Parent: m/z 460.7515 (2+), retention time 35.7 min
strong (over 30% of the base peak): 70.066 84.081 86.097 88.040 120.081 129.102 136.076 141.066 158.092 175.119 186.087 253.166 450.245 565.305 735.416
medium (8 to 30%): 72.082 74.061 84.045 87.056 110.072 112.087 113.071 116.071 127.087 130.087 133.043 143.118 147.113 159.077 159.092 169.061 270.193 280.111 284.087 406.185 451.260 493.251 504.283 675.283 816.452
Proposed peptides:
#1 NAGINYIR (95%)
Mods: none
Formula: C40H65N13O12
Monoisotopic mass: 919.4876 Da
Intensity explained: 42%
Backbone bonds with an ion: 4 of 7
Protein match: Uncharacterized protein (DPMN_103867, A0A9D4H9A3)
Observed mass: 919.488 Da
Residues the ladder does not order: N1-A2, G3-I4, Y6-I7
Peak labels:
* 175.119 = y1 +R
* 451.260 = y3 +YI
* 565.305 = y4 +N
* 735.416 = y6 +GI
* 186.087 = b2 +NA
* 270.193 = y2-H2O
* 169.061 = b2-NH3
* 87.056 = a1
* 158.092 = a2
* 504.283 = internal-INYI
* 86.097 = immonium L/I
* 112.087 = immonium R-NH3
* 136.076 = immonium Y

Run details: Organism: Dreissena polymorpha. Enzyme used for proteolysis: trypsin. Instrument for these spectra: Q Exactive HF.